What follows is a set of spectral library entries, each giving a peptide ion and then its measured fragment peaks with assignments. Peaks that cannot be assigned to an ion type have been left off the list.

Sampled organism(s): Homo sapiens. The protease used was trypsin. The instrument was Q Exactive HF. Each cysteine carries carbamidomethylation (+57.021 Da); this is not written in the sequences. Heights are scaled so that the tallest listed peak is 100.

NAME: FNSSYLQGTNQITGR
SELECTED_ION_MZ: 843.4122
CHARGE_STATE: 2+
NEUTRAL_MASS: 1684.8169
Mass      RA        annotation
-----------------------------
120.081   51        imm F
136.076   60        imm Y
175.119   10        y1
232.140   9         y2
262.118   31        b2
333.190   30        y3
349.150   10        b3
418.172   9         b4-H2O
581.236   8         b5-H2O
789.427   16        y7
846.443   100       y8
956.480   10        y9-H2O
957.479   23        y9-NH3
974.501   72        y9
1087.580  67        y10
1250.641  26        y11
1337.688  17        y12
1424.700  18        y13
Estimated confidence: near certain, 99%